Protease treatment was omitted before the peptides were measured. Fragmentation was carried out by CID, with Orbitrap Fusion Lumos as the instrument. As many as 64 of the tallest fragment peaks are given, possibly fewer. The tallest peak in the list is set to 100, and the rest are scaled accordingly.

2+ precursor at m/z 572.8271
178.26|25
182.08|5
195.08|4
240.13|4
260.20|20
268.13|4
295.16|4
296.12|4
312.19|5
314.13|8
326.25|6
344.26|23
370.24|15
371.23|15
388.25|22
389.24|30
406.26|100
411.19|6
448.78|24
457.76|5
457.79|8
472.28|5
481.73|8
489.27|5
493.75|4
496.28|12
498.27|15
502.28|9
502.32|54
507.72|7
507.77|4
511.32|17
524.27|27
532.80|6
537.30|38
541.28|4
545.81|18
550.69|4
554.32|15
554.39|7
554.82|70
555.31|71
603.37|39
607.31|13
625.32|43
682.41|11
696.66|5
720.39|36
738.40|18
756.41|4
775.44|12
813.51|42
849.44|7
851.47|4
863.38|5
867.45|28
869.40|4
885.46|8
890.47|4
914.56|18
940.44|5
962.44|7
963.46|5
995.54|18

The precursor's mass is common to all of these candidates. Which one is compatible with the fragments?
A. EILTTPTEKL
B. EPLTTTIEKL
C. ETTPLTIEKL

It's C: ETTPLTIEKL.

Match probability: 0.99
Fragment ions: [(260.20, "y2"), (312.19, "int(TPL)"), (314.13, "b3-H2O"), (371.23, "y3-H2O"), (389.24, "y3"), (411.19, "b4-H2O"), (448.78, "y8-H2O^2"), (472.28, "int(TIEK)"), (498.27, "b9-H2O^2"), (502.32, "y4"), (524.27, "b5-H2O"), (554.32, "int(PLTIE)"), (603.37, "y5"), (625.32, "b6-H2O"), (682.41, "int(PLTIEK)"), (738.40, "b7-H2O"), (756.41, "b7"), (813.51, "y7"), (867.45, "b8-H2O"), (885.46, "b8"), (914.56, "y8"), (995.54, "b9-H2O")]